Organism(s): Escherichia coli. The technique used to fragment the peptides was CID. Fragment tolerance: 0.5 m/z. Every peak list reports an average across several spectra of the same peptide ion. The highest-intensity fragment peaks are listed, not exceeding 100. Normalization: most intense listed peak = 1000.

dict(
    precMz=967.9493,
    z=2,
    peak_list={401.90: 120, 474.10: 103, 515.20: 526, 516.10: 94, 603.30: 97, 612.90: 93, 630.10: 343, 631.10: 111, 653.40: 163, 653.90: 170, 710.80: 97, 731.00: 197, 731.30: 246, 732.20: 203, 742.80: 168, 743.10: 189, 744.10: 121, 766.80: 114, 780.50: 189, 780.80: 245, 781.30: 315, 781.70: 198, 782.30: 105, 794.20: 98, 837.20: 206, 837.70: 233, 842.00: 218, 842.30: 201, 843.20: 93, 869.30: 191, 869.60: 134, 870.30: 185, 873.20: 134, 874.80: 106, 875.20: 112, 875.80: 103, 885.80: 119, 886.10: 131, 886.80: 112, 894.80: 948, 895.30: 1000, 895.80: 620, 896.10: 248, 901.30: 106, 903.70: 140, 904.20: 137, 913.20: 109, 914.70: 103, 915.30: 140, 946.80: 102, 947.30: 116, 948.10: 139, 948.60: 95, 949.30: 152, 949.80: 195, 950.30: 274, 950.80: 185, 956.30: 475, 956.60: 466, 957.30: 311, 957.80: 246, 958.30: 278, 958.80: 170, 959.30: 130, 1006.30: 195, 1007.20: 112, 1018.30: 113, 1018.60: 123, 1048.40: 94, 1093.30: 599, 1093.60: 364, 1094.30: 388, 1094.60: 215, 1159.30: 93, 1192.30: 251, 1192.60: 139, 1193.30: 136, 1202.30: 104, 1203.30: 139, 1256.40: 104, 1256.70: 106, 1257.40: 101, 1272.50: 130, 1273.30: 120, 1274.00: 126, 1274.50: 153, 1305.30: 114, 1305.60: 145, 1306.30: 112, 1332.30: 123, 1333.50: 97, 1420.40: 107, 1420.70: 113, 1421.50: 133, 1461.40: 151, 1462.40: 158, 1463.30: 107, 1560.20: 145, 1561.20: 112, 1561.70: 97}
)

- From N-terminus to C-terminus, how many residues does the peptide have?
  It contains 17 residues.

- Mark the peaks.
  * 474.10 = y4+
* 603.30 = y5+ +E
* 869.30 = y7+ +HE
* 1006.30 = y8+ +H
* 1093.30 = y9+ +S
* 1192.30 = y10+ +V
* 1305.60 = y11+ +L
* 653.40 = y11++
* 1420.70 = y12+ +D
* 710.80 = y12++
* 401.90 = b4+
* 515.20 = b5+ +I
* 630.10 = b6+ +D
* 743.10 = b7+ +L
* 842.30 = b8+ +V
* 1203.30 = b11+ +SHH
* 1332.30 = b12+ +E
* 1461.40 = b13+ +E
* 894.80 = b16++ +VLD
* 1048.40 = b10-H2O+
* 516.10 = b5+ 13C
* 631.10 = b6+ 13C
* 843.20 = b8+ 13C
* 1007.20 = y8+ 13C
* 1333.50 = b12+ 13C
* 1462.40 = b13+ 13C

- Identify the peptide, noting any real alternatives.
  C[Pyro-carbamidomethyl]GSNIDLVSHHEEVLDK
How sure: 0.99
Competing matches: -

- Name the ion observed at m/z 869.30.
  The m/z 869.30 peak is y7+, meaning the last 7 residues (HEEVLDK), charge 1+.

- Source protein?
  Bifunctional glutathionylspermidine synthetase/amidase (gss, P0AES0), residues 539 to 555.